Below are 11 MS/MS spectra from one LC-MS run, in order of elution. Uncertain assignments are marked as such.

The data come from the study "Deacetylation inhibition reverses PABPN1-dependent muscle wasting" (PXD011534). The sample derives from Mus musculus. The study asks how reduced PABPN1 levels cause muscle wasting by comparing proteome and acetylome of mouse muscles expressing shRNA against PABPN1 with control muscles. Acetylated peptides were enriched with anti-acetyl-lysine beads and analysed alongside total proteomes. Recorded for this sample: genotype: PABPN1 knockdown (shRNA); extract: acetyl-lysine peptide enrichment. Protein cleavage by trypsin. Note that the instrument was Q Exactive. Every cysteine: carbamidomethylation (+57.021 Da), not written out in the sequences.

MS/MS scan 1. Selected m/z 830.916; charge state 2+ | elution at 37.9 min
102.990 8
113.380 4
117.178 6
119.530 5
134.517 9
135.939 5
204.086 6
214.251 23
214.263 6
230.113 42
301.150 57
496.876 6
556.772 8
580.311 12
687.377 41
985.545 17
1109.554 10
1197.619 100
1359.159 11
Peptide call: TQAYPDQK[Acetyl]PGTSGLR
ID confidence: probable
Not ruled out: nothing close
Fragment ions:
687.377  y7
985.545  y9
1197.619  y11
230.113  b2
301.150  b3

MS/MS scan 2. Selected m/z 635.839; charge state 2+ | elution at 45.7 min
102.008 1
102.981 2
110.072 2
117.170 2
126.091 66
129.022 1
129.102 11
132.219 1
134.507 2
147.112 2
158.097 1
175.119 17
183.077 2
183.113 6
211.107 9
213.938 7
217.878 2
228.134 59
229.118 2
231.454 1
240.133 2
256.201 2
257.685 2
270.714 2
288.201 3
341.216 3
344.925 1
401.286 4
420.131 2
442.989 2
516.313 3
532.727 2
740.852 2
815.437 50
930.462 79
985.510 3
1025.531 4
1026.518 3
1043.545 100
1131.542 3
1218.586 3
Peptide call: GK[Acetyl]LDGNQDLIR
ID confidence: secure
Not ruled out: nothing close
Fragment ions:
175.119  y1
288.201  y2
401.286  y3
516.313  y4
815.437  y7
930.462  y8
1043.545  y9
228.134  b2
341.216  b3
1025.531  y9-H2O
1026.518  y9-NH3
211.107  b2-NH3
229.118  internal LD
126.091  immonium K(ac)-NH3

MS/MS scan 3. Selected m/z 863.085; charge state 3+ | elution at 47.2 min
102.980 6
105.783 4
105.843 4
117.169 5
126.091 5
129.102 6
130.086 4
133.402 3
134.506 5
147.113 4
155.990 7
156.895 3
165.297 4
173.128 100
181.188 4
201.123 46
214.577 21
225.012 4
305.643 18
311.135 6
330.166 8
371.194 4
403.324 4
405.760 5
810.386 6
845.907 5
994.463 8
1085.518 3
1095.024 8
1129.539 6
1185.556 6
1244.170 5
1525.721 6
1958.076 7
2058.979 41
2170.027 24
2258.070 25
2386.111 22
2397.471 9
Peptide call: SLEAQAEK[Acetyl]YSQKEDKYEEEIK
ID confidence: favoured
Not ruled out: SLEAQAEKYSQK[Acetyl]EDKYEEEIK, outside chance; SLEAQAEKYSQKEDK[Acetyl]YEEEIK, outside chance
Fragment ions for the leading candidate:
147.113  y1
810.386  y6
1525.721  y12
2058.979  y16
2258.070  y18
1129.539  y18^2
201.123  b2
330.166  b3
129.102  y1-H2O
130.086  y1-NH3
2170.027  y17-NH3
1085.518  y17-NH3^2
1185.556  y19-NH3^2
173.128  a2
371.194  internal AEK[Acetyl]
126.091  immonium K(ac)-NH3

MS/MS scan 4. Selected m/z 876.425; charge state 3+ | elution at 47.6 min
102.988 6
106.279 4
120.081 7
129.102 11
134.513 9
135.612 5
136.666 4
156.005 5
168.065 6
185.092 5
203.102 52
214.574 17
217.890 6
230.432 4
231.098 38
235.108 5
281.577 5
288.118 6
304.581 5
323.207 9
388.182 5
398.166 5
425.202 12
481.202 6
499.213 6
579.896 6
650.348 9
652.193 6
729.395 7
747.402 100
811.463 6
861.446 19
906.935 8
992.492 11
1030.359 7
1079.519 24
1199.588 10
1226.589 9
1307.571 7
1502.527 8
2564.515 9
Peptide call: TEGGATVTVKDDQVFSMNPPKYDK
ID confidence: probable
Not ruled out: nothing close
Fragment ions:
425.202  y3
650.348  y5
747.402  y6
861.446  y7
992.492  y8
1079.519  y9
1226.589  y10
231.098  b2
288.118  b3
129.102  y1-H2O
729.395  y6-H2O
398.166  b5-H2O
499.213  b6-H2O
203.102  a2
235.108  internal FS
323.207  internal PPK
120.081  immonium F

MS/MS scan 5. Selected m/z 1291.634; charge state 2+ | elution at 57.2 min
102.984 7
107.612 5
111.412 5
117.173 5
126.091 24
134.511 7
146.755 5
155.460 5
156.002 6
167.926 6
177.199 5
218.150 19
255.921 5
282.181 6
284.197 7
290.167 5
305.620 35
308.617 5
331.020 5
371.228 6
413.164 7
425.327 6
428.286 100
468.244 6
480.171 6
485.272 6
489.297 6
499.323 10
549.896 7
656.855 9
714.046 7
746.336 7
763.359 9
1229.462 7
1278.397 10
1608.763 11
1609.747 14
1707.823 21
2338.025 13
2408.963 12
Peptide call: YDNSLK[Acetyl]IVSNASCTTNCLAPLAK
ID confidence: uncertain
Not ruled out: nothing close
Fragment ions:
218.150  y2
428.286  y4
499.323  y5
480.171  b4
763.359  b6
746.336  b6-NH3
282.181  internal LAP
371.228  internal SLK[Acetyl]
485.272  internal NSLK[Acetyl]
126.091  immonium K(ac)-NH3

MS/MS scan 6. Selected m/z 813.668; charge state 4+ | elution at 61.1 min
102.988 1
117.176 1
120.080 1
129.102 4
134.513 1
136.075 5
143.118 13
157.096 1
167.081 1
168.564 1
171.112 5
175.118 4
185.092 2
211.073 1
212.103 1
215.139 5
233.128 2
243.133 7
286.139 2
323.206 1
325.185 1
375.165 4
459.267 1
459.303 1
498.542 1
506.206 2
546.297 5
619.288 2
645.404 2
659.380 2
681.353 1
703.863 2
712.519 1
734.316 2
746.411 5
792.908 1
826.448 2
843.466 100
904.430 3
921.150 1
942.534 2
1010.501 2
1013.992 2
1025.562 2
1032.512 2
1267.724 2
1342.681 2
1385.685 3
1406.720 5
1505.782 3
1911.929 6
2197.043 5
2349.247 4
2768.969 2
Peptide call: GLDPYNMLPPKAASGTKEDPNLVPSISNK[Acetyl]R
ID confidence: probable
Not ruled out: nothing close
Fragment ions:
175.118  y1
459.267  y3
546.297  y4
659.380  y5
746.411  y6
843.466  y7
942.534  y8
171.112  b2
286.139  b3
2197.043  b21
143.118  a2
157.096  internal PS-CO
167.081  internal PS-H2O
185.092  internal PS
212.103  internal PN
323.206  internal PPK
325.185  internal PNL
375.165  internal PYN
506.206  internal PYNM
619.288  internal PYNML
136.075  immonium Y

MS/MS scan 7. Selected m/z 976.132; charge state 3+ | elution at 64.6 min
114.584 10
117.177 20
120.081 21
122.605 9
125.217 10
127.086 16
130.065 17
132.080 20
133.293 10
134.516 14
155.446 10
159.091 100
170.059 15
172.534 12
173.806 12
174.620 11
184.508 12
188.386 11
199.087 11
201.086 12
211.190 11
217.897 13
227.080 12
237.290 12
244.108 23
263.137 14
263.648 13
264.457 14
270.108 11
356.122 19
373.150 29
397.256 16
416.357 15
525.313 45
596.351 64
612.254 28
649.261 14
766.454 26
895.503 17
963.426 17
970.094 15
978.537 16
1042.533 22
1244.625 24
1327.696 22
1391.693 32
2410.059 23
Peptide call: WGEAGAEYVVESTGVFTTM[Oxidation]EK[Acetyl]AGAHLK
ID confidence: probable
Not ruled out: nothing close
Fragment ions:
397.256  y3
525.313  y5
596.351  y6
766.454  y7
895.503  y8
1042.533  y9
1244.625  y11
1391.693  y12
244.108  b2
373.150  b3
963.426  b9
978.537  y9-CH4SO
1327.696  y12-CH4SO
201.086  internal EA
263.137  internal YV
120.081  immonium F
159.091  immonium W

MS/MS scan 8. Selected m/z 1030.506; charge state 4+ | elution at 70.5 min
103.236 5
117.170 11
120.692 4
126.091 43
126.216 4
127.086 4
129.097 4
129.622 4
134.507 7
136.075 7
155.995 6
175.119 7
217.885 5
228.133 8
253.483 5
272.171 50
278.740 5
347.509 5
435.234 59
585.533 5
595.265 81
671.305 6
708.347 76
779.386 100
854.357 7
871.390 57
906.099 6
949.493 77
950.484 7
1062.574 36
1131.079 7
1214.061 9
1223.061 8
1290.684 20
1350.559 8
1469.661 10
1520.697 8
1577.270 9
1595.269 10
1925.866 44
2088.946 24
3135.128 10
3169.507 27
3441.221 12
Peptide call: QREEQAEPDGTEVADKAAYLQNLNSADLLK[Acetyl]ALCYPR
ID confidence: probable
Not ruled out: nothing close
Fragment ions:
175.119  y1
272.171  y2
435.234  y3
595.265  y4
708.347  y5
779.386  y6
949.493  y7
1062.574  y8
1290.684  y10
671.305  b5
871.390  b7
1469.661  b13
1925.866  b18
2088.946  b19
950.484  y16-H2O^2
854.357  b7-NH3
1214.061  b22-NH3^2
1520.697  b28-NH3^2
228.133  internal NL
126.091  immonium K(ac)-NH3
136.075  immonium Y

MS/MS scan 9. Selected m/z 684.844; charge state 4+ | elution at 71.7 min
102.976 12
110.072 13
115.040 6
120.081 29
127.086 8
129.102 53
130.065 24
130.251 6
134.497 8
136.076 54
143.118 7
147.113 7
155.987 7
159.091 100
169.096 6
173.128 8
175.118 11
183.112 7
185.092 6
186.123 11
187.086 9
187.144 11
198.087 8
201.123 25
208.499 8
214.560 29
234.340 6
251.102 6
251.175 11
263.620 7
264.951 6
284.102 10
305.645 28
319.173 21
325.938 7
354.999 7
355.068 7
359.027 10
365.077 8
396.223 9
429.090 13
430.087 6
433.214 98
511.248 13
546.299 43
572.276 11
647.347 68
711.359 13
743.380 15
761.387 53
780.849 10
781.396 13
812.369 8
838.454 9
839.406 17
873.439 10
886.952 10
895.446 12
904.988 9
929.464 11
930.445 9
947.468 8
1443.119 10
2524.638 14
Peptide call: EVGKDVSDEK[Acetyl]LRDYIWNTLNSGR
ID confidence: probable
Not ruled out: nothing close
Fragment ions:
175.118  y1
319.173  y3
433.214  y4
546.299  y5
647.347  y6
761.387  y7
947.468  y8
895.446  b15^2
743.380  y7-H2O
929.464  y8-H2O
930.445  y8-NH3
396.223  b4-H2O
511.248  b5-H2O
812.369  b8-H2O
201.123  a2
186.123  internal GK
136.076  immonium Y
143.118  immonium K(ac)
159.091  immonium W

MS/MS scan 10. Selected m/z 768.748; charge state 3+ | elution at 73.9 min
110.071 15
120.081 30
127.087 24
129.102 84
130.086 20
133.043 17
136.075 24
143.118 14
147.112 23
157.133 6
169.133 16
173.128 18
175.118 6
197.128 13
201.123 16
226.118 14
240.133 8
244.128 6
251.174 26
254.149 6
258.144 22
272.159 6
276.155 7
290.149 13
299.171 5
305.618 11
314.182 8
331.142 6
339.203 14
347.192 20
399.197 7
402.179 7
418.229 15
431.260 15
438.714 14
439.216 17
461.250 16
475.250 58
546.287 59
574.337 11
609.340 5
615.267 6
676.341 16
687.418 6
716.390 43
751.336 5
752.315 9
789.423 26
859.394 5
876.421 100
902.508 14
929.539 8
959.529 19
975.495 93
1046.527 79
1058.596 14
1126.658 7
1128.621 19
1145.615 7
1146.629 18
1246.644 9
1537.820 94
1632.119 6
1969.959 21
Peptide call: SKFGANAILGVSLAVCK[Acetyl]AGAAEK
ID confidence: secure
Not ruled out: nothing close
Fragment ions:
147.112  y1
276.155  y2
347.192  y3
418.229  y4
475.250  y5
546.287  y6
716.390  y7
876.421  y8
438.714  y8^2
975.495  y9
1046.527  y10
1246.644  y12
676.341  b7
789.423  b8
902.508  b9
959.529  b10
1058.596  b11
129.102  y1-H2O
130.086  y1-NH3
258.144  y2-H2O
859.394  y8-NH3
173.128  internal SL-CO
201.123  internal SL
226.118  internal GVS-H2O
244.128  internal GVS
254.149  internal SLA-H2O
272.159  internal SLA
299.171  internal NAI
331.142  internal CK[Acetyl]
402.179  internal CK[Acetyl]A
120.081  immonium F
133.043  immonium C(cam)
143.118  immonium K(ac)

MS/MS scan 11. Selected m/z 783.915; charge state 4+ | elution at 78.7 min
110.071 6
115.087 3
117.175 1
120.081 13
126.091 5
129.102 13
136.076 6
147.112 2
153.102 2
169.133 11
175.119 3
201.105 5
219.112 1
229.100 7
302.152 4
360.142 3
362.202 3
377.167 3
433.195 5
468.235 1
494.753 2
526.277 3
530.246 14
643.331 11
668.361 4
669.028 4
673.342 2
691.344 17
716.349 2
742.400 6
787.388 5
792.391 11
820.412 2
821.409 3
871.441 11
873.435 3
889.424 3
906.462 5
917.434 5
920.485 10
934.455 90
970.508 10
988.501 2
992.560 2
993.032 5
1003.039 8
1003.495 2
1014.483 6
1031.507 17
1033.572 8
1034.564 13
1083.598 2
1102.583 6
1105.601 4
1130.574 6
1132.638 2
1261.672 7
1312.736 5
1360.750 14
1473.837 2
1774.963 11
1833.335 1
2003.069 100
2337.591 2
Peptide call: FAGLHFFNPVPMMK[Acetyl]LVEVIKTPMTSQK
ID confidence: secure
Not ruled out: nothing close
Fragment ions:
147.112  y1
362.202  y3
691.344  y6
792.391  y7
920.485  y8
1033.572  y9
1132.638  y10
1261.672  y11
1360.750  y12
1473.837  y13
1774.963  y15
2003.069  y17
668.361  y17^3
219.112  b2
526.277  b5
673.342  b6
820.412  b7
934.455  b8
1031.507  b9
1130.574  b10
129.102  y1-H2O
993.032  y17-H2O^2
917.434  b8-NH3
1014.483  b9-NH3
821.409  b14-H2O^2
906.462  a8
1102.583  a10
201.105  internal PM-CO
229.100  internal PM
302.152  internal MK[Acetyl]
360.142  internal PMM
433.195  internal MMK[Acetyl]
530.246  internal PMMK[Acetyl]
643.331  internal PMMK[Acetyl]L
742.400  internal PMMK[Acetyl]LV
110.071  immonium H
120.081  immonium F
126.091  immonium K(ac)-NH3